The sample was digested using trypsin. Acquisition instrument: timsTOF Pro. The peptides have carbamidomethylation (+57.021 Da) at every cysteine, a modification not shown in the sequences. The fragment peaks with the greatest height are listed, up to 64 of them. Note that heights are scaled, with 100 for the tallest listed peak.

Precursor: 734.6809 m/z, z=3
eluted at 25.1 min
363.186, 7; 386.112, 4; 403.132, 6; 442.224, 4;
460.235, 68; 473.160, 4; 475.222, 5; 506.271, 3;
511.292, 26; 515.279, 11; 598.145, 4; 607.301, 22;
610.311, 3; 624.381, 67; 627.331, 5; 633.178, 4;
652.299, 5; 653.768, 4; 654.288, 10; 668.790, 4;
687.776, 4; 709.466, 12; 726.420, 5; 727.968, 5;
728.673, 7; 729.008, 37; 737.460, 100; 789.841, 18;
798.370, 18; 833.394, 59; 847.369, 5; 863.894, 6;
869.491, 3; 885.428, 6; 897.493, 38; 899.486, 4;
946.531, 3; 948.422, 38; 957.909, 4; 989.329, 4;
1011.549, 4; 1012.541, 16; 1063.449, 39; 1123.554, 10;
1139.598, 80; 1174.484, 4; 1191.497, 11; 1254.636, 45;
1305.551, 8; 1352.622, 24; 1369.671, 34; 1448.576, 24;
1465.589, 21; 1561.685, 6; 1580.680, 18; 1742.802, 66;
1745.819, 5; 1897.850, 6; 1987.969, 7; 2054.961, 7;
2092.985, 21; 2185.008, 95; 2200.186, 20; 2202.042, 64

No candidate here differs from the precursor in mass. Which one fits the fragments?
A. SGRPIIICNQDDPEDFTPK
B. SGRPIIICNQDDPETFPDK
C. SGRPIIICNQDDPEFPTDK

Option: C; peptide: SGRPIIICNQDDPEFPTDK.

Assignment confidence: high
Peak identities:
* 363.186 = y3
* 442.224 = y4-H2O
* 460.235 = y4
* 473.160 = internal NQDD
* 506.271 = b9^2+
* 511.292 = b5
* 607.301 = y5
* 624.381 = b6
* 709.466 = a7
* 728.673 = precursor-H2O^3+
* 729.008 = precursor-NH3^3+
* 737.460 = b7
* 789.841 = y13^2+
* 798.370 = b14^2+
* 833.394 = y7
* 869.491 = a8
* 897.493 = b8
* 948.422 = y8
* 1011.549 = b9
* 1063.449 = y9
* 1139.598 = b10
* 1174.484 = y10-NH3
* 1191.497 = y10
* 1254.636 = b11
* 1305.551 = y11
* 1352.622 = b12-NH3
* 1369.671 = b12
* 1448.576 = y12-NH3
* 1465.589 = y12
* 1742.802 = b15
* 2202.042 = precursor